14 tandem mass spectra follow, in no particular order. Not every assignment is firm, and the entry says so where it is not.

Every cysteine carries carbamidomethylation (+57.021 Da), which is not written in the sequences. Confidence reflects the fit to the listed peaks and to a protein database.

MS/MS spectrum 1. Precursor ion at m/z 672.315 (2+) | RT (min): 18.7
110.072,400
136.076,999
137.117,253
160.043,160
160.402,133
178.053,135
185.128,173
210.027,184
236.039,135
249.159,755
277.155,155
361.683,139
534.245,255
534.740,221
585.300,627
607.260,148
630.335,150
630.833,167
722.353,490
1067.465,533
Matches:
- YIDTEHGGSQAR(+10) (0.75)
Observed mass: 1342.615 Da
Fragment ions:
m/z 185.128: y1
m/z 585.300: y6
m/z 722.353: y7
m/z 361.683: y7²⁺
m/z 1067.465: y10
m/z 534.245: y10²⁺
m/z 277.155: b2
m/z 249.159: a2
m/z 110.072: immonium H
m/z 136.076: immonium Y

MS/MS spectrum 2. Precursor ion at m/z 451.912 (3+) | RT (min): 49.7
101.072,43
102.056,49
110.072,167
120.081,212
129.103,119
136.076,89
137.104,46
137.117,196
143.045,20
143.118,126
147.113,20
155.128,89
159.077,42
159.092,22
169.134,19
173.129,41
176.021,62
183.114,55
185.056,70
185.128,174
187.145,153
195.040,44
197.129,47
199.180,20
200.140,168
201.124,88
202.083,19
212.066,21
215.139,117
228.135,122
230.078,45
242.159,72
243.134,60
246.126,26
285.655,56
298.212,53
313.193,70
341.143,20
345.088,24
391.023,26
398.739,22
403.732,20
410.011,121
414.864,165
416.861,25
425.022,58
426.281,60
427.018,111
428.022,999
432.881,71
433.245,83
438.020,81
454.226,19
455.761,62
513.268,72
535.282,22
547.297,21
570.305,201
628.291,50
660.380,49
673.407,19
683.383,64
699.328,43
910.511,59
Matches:
- DNTINLIHTFR(+10) (0.99)
Modified residues: a heavy SILAC label on R11 | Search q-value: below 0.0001 | Protein: Actin-related protein 2/3 complex subunit 2 (ARPC2, O15144) | Location: 238-248 | Observed mass: 1352.714 Da | Residues the ladder does not order: D1-N2, T3-I4, T9-F10
Fragment ions:
m/z 185.128: y1
m/z 433.245: y3
m/z 570.305: y4
m/z 285.655: y4²⁺
m/z 683.383: y5
m/z 398.739: y6²⁺
m/z 910.511: y7
m/z 455.761: y7²⁺
m/z 230.078: b2
m/z 212.066: b2-H2O
m/z 202.083: a2
m/z 110.072: immonium H
m/z 120.081: immonium F

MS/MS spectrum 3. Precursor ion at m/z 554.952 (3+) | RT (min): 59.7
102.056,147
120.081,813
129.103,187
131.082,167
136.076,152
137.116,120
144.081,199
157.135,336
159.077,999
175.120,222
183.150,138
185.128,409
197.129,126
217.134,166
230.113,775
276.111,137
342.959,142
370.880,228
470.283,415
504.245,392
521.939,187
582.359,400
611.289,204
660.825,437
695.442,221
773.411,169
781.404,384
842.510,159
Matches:
- TGAIVDVPVGEELLGR, carrying a calcium ion in place of two protons (+37.947 Da) at an undetermined site (0.40)
Observed mass: 1661.834 Da
Fragment ions:
m/z 175.120: y1
m/z 504.245: y9²⁺
m/z 611.289: y11²⁺
m/z 660.825: y12²⁺
m/z 781.404: y15²⁺
m/z 159.077: b2
m/z 230.113: b3
m/z 131.082: a2
m/z 157.135: internal AI-CO
m/z 185.128: internal AI
m/z 197.129: internal VP
m/z 102.056: immonium E

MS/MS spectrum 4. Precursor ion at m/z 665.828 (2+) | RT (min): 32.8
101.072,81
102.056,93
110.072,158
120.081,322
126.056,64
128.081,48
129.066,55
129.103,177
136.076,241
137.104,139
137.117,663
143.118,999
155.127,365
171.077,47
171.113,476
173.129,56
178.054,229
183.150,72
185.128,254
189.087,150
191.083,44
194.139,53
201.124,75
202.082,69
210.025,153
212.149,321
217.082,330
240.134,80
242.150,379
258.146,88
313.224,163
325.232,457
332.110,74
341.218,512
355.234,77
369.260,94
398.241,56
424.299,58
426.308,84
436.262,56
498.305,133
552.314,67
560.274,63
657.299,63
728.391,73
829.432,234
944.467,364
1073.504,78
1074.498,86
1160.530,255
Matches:
- GLSEDTTEETLK(+8) (0.99)
Modified residues: a heavy SILAC label on K12 | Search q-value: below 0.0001 | Protein: Nucleolin (NCL, P19338) | Location: 578-589 | Observed mass: 1329.641 Da | Residues the ladder does not order: G1-L2, T7-E8, T10-L11
Fragment ions:
m/z 155.127: y1
m/z 369.260: y3
m/z 498.305: y4
m/z 728.391: y6
m/z 829.432: y7
m/z 944.467: y8
m/z 1073.504: y9
m/z 1160.530: y10
m/z 171.113: b2
m/z 258.146: b3
m/z 137.117: y1-H2O
m/z 240.134: b3-H2O
m/z 143.118: a2
m/z 332.110: internal SED
m/z 102.056: immonium E

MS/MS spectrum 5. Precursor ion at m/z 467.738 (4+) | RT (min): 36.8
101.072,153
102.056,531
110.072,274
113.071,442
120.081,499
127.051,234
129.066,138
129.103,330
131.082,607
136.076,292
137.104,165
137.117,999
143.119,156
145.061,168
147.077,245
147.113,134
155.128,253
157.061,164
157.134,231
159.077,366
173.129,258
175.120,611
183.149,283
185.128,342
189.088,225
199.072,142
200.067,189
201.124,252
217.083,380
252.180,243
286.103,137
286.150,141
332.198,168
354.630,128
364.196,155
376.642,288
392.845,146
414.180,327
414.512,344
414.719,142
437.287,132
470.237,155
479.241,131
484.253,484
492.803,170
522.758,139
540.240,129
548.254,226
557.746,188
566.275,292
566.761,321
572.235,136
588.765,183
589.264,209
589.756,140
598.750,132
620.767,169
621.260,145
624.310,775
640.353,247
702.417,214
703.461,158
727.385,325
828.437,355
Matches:
- K(+8)SLGDDISSETSGDFR(+10)K(+8) (0.99)
Modified residues: a heavy SILAC label on K1, a heavy SILAC label on R16 and a heavy SILAC label on K17 | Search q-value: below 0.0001 | Protein: Annexin A3 (ANXA3, P12429) | Location: 138-154 | Observed mass: 1866.923 Da | Residues the ladder does not order: K1-D6, G13-R16
Fragment ions:
m/z 155.128: y1
m/z 640.353: y5
m/z 727.385: y6
m/z 364.196: y6²⁺
m/z 828.437: y7
m/z 414.719: y7²⁺
m/z 479.241: y8²⁺
m/z 522.758: y9²⁺
m/z 566.275: y10²⁺
m/z 624.310: b6
m/z 137.117: y1-H2O
m/z 470.237: y8-H2O²⁺
m/z 102.056: immonium E
m/z 120.081: immonium F

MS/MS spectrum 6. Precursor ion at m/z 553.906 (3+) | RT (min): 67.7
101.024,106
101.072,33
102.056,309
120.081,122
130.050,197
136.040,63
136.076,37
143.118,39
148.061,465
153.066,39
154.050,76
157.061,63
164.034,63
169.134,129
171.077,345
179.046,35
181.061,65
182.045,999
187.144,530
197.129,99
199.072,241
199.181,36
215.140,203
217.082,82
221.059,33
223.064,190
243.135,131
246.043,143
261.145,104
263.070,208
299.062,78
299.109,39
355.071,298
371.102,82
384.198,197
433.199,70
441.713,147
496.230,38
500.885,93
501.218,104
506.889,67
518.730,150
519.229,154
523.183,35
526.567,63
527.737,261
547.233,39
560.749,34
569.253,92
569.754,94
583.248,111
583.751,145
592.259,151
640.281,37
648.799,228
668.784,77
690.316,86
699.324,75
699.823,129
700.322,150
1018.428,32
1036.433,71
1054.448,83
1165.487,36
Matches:
- DM(ox)TLEGDDLILEIE plus a calcium ion in place of two protons (+37.947 Da), site not determined (0.40)
Observed mass: 1658.696 Da
Fragment ions:
m/z 148.061: y1
m/z 261.145: y2
m/z 1054.448: y9
m/z 263.070: b2
m/z 130.050: y1-H2O
m/z 243.135: y2-H2O
m/z 1036.433: y9-H2O
m/z 1165.487: y10-H2O
m/z 199.072: b2-CH4SO
m/z 102.056: immonium E

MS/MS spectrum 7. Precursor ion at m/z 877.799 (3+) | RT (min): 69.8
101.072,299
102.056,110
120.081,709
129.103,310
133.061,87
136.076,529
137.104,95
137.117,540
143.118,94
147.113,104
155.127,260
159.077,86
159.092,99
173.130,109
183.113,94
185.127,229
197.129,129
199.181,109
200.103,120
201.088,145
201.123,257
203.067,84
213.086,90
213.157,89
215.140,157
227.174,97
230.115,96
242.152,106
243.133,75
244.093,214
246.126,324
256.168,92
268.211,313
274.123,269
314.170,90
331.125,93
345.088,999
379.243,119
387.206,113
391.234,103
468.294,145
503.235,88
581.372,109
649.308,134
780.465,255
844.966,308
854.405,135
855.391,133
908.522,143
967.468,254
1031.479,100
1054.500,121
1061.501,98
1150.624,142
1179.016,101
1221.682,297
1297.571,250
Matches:
- K(+8)LEGDSTDLSDQIAELQAQIAELK(+8) (0.99)
Modified residues: a heavy SILAC label on K1 and a heavy SILAC label on K24 | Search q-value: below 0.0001 | Protein: Myosin-9 (MYH9, P35579) | Location: 1052-1075 | Observed mass: 2630.375 Da | Residues the ladder does not order: K1-E3, G4-D8, D11-Q12, A14-L16, A18-Q19, A21-E22
Fragment ions:
m/z 155.127: y1
m/z 268.211: y2
m/z 468.294: y4
m/z 581.372: y5
m/z 780.465: y7
m/z 908.522: y8
m/z 1221.682: y11
m/z 379.243: b3
m/z 854.405: b8
m/z 967.468: b9
m/z 1054.500: b10
m/z 649.308: b12²⁺
m/z 137.117: y1-H2O
m/z 314.170: internal IAE
m/z 331.125: internal SDQ
m/z 101.072: immonium Q
m/z 102.056: immonium E

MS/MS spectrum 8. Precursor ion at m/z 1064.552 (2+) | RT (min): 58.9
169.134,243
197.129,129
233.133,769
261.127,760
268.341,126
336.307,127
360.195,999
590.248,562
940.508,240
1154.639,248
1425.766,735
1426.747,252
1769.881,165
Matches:
- M(ox)LVDDIGDVTITNDGATILK(+8) (0.90)
Modified residues: oxidation on M1 and a heavy SILAC label on K20 | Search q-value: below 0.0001 | Protein: T-complex protein 1 subunit alpha (TCP1, P17987) | Location: 44-63 | Observed mass: 2127.089 Da | Residues the ladder does not order: M1-L2, G7-V9, T10-I11, T12-K20
Fragment ions:
m/z 940.508: y9
m/z 1154.639: y11
m/z 1425.766: y14
m/z 261.127: b2
m/z 360.195: b3
m/z 590.248: b5
m/z 197.129: b2-CH4SO
m/z 233.133: a2

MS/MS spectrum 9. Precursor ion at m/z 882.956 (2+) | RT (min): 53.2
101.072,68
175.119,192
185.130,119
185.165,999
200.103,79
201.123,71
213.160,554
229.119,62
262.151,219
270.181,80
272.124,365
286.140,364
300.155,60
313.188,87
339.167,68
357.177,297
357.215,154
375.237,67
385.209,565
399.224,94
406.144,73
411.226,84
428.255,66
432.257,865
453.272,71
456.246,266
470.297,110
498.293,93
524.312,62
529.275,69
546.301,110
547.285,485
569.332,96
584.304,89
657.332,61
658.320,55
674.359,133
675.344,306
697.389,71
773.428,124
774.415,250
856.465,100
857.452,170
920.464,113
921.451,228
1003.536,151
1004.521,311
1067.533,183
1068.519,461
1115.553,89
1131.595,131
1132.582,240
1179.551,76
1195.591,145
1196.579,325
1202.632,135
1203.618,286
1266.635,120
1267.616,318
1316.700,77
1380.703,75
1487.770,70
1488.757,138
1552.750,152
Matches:
- IVGDLAQFM(ox)VQN(deam)GLSR (0.98)
Modified residues: oxidation on M9 and deamidation on N12 | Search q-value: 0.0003 | Protein: Pyruvate carboxylase, mitochondrial (PC, P11498) | Location: 913-928 | Observed mass: 1763.897 Da | Residues the ladder does not order: I1-V2
Fragment ions:
m/z 175.119: y1
m/z 262.151: y2
m/z 375.237: y3
m/z 432.257: y4
m/z 547.285: y5
m/z 675.344: y6
m/z 774.415: y7
m/z 921.451: y8
m/z 1068.519: y9
m/z 1196.579: y10
m/z 1267.616: y11
m/z 1380.703: y12
m/z 1552.750: y14
m/z 213.160: b2
m/z 270.181: b3
m/z 385.209: b4
m/z 498.293: b5
m/z 569.332: b6
m/z 697.389: b7
m/z 529.275: y5-H2O
m/z 657.332: y6-H2O
m/z 658.320: y6-NH3
m/z 857.452: y8-CH4SO
m/z 1004.521: y9-CH4SO
m/z 1132.582: y10-CH4SO
m/z 1179.551: y10-NH3
m/z 1203.618: y11-CH4SO
m/z 1316.700: y12-CH4SO
m/z 1488.757: y14-CH4SO
m/z 185.165: a2
m/z 357.215: a4
m/z 470.297: a5
m/z 185.130: internal LA
m/z 200.103: internal AQ
m/z 201.123: internal LS
m/z 229.119: internal DL
m/z 272.124: internal VGD
m/z 286.140: internal GDL
m/z 300.155: internal DLA
m/z 313.188: internal LAQ
m/z 357.177: internal GDLA
m/z 101.072: immonium Q

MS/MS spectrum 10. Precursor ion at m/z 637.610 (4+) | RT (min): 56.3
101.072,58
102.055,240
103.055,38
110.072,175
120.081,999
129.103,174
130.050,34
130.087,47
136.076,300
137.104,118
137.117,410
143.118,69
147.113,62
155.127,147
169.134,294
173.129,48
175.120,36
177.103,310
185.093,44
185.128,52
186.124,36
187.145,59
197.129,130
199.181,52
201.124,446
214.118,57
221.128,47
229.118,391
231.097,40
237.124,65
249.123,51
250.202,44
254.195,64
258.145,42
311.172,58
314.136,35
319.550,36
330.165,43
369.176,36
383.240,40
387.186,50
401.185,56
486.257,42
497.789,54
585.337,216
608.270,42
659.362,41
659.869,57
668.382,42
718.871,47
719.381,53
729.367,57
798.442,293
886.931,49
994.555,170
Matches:
- VETGVLK(+8)PGM(ox)VVTFAPVNVTTEVK(+8) (0.85)
Modified residues: a heavy SILAC label on K7, oxidation on M10 and a heavy SILAC label on K24 | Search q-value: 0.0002 | Observed mass: 2546.411 Da | Residues the ladder does not order: V1-E2, L6-T13, F14-A15, P16-V17, N18-V19
Fragment ions:
m/z 155.127: y1
m/z 254.195: y2
m/z 383.240: y3
m/z 585.337: y5
m/z 798.442: y7
m/z 994.555: y9
m/z 497.789: y9²⁺
m/z 229.118: b2
m/z 330.165: b3
m/z 387.186: b4
m/z 486.257: b5
m/z 668.382: b13²⁺
m/z 137.117: y1-H2O
m/z 369.176: b4-H2O
m/z 659.362: b13-H2O²⁺
m/z 659.869: b13-NH3²⁺
m/z 201.124: a2
m/z 169.134: internal PV-CO
m/z 186.124: internal VN-CO
m/z 197.129: internal PV
m/z 214.118: internal VN
m/z 221.128: internal TF-CO
m/z 231.097: internal ET
m/z 249.123: internal TF
m/z 250.202: internal LK(+8)
m/z 258.145: internal TGV
m/z 311.172: internal PVN
m/z 401.185: internal PGM(ox)V
m/z 102.055: immonium E
m/z 120.081: immonium F

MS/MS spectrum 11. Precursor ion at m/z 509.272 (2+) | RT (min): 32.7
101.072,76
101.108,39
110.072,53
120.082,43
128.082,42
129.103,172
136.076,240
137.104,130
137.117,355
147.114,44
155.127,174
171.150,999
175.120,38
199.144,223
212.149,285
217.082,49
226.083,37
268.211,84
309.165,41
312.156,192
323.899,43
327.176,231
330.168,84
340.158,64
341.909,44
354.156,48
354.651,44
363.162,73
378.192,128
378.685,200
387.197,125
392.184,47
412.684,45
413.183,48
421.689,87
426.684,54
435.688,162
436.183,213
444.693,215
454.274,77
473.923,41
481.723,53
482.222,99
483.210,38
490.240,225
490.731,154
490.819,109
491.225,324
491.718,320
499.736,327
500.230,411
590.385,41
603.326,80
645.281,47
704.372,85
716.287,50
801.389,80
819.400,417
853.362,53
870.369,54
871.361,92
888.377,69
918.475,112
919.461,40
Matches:
- VVDTLYDGK(+8) (0.99)
Modified residues: a heavy SILAC label on K9 | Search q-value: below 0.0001 | Protein: Tight junction protein 2 (TJP2, Q9UDY2) | Location: 633-641 | Observed mass: 1016.529 Da | Residues the ladder does not order: none
Fragment ions:
m/z 155.127: y1
m/z 212.149: y2
m/z 327.176: y3
m/z 490.240: y4
m/z 603.326: y5
m/z 704.372: y6
m/z 819.400: y7
m/z 918.475: y8
m/z 199.144: b2
m/z 137.117: y1-H2O
m/z 309.165: y3-H2O
m/z 801.389: y7-H2O
m/z 171.150: a2
m/z 312.156: internal DTL-H2O
m/z 330.168: internal DTL
m/z 392.184: internal LYD
m/z 136.076: immonium Y

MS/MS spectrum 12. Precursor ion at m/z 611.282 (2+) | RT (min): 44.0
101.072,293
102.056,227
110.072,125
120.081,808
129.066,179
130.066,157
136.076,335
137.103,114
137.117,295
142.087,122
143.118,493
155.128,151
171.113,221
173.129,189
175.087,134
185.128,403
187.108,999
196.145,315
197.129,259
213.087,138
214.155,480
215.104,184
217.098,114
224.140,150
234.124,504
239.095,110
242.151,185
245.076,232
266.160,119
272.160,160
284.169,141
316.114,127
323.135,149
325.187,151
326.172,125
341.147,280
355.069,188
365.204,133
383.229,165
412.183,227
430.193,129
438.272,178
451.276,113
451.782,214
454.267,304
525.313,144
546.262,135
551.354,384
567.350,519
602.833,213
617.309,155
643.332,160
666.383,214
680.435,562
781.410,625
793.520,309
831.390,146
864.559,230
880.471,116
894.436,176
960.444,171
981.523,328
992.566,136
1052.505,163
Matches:
- NFEDVAFDEK(+8) (0.85)
Modified residues: a heavy SILAC label on K10 | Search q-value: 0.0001 | Protein: Protein disulfide-isomerase (P4HB, P07237) | Location: 376-385 | Observed mass: 1220.549 Da | Residues the ladder does not order: N1-F2, D4-V5, F7-D8
Fragment ions:
m/z 155.128: y1
m/z 284.169: y2
m/z 546.262: y4
m/z 617.309: y5
m/z 831.390: y7
m/z 960.444: y8
m/z 137.117: y1-H2O
m/z 266.160: y2-H2O
m/z 234.124: a2
m/z 102.056: immonium E
m/z 120.081: immonium F

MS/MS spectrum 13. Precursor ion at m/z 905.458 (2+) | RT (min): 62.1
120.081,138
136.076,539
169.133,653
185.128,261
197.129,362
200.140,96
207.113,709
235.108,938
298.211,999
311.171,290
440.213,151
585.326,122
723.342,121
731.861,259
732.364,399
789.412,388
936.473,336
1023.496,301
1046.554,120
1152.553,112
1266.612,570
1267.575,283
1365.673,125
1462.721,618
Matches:
- AYLPVNESFGFTADLR(+10) (0.99)
Modified residues: a heavy SILAC label on R16 | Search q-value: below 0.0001 | Protein: Elongation factor 2 (EEF2, P13639) | Location: 786-801 | Observed mass: 1808.901 Da | Residues the ladder does not order: A1-Y2, G10-F11, T12-D14
Fragment ions:
m/z 185.128: y1
m/z 298.211: y2
m/z 585.326: y5
m/z 789.412: y7
m/z 936.473: y8
m/z 1023.496: y9
m/z 1152.553: y10
m/z 1266.612: y11
m/z 1365.673: y12
m/z 1462.721: y13
m/z 731.861: y13²⁺
m/z 235.108: b2
m/z 723.342: y13-NH3²⁺
m/z 207.113: a2
m/z 169.133: internal PV-CO
m/z 197.129: internal PV
m/z 311.171: internal PVN
m/z 440.213: internal PVNE
m/z 120.081: immonium F
m/z 136.076: immonium Y
m/z 732.364: y13²⁺ 13C

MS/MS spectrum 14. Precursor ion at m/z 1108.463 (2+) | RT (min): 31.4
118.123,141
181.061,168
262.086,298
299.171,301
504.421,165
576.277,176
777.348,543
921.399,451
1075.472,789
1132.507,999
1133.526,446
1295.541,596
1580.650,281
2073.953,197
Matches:
- NM(ox)GGPYGGGNYGPGGSGGSGGYGGR(+10) (0.90)
Modified residues: oxidation on M2 and a heavy SILAC label on R25 | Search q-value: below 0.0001 | Protein: Heterogeneous nuclear ribonucleoproteins A2/B1 (HNRNPA2B1, P22626) | Location: 326-350 | Observed mass: 2214.911 Da | Residues the ladder does not order: N1-M2, G3-Y6, G7-N10, P13-G14, G15-S16, G17-S19, G20-Y22, G23-R25
Fragment ions:
m/z 299.171: y3
m/z 576.277: y6
m/z 777.348: y9
m/z 921.399: y11
m/z 1075.472: y13
m/z 1132.507: y14
m/z 1295.541: y15
m/z 1580.650: y19
m/z 262.086: b2

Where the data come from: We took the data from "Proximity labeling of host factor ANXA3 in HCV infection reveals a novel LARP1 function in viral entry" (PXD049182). SILAC-labeled Huh7.5 cells, biotin labeling, streptavidin pull-down of mixed light/heavy lysates, SDS-PAGE and in-gel trypsin digestion; nanoAcquity C18 60 min gradient, Q Exactive DDA top15 HCD. Recorded for this sample: organism: Homo sapiens; hepatitis C virus; strain: Huh7.5; material: cell lysate streptavidin pull-down; extract: biotinylated proteins, streptavidin enrichment, in-gel trypsin digest. Protease used: trypsin. The peptide ions were fragmented by HCD; the mass spectrometer was Q Exactive.